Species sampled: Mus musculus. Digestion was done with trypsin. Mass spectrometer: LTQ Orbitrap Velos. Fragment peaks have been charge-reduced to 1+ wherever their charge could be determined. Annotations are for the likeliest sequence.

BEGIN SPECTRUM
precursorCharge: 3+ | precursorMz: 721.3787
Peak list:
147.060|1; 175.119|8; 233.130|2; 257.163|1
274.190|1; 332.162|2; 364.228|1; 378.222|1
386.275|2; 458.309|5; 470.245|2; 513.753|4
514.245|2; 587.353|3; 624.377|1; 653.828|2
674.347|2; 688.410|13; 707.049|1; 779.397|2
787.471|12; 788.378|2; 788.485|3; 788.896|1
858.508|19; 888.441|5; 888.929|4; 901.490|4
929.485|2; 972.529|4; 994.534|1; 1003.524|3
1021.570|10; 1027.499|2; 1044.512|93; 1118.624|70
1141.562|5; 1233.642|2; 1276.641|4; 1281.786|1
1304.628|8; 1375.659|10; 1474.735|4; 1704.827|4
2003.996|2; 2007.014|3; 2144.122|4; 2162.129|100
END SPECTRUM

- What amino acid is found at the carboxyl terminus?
  R, that is, arginine.

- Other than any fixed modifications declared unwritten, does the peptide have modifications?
  Yes, it has a TMT 6/10/11-plex tag on the N-terminus and propionamide on C6.

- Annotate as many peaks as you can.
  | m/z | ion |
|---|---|
| 175.119 | y1 +R |
| 274.190 | y2 +V |
| 458.309 | y4 +AI |
| 587.353 | y5 +E |
| 688.410 | y6 +T |
| 787.471 | y7 +V |
| 858.508 | y8 +A |
| 1021.570 | y9 +Y |
| 1118.624 | y10 +P |
| 1233.642 | y11 +D |
| 888.929 | y16++ |
| 386.275 | b1 +[+229.1629]-R |
| 378.222 | b5++ |
| 929.485 | b6 +C[+71.0371] |
| 1044.512 | b7 +D |
| 1141.562 | b8 +P |
| 1304.628 | b9 +Y |
| 1375.659 | b10 +A |
| 1474.735 | b11 +V |
| 1704.827 | b13 +TE |
| 888.441 | b14++ +A |
| 257.163 | y2-NH3 |
| 624.377 | b4-NH3 |
| 1027.499 | b7-NH3 |
| 513.753 | b7-H2O++ |
| 514.245 | b7-NH3++ |
| 779.397 | b12-H2O++ |
| 901.490 | a6 |
| 1276.641 | a9 |
| 2162.129 | precursor |
| 332.162 | PYA internal |

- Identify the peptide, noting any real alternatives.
  [+229.1629]-RPSANC[+71.0371]DPYAVTEAIVR [99%]

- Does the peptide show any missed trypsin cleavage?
  Count: 0.

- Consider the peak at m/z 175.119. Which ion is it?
  m/z 175.119 is assigned as y1, that is, the last residue (R), charge 1+.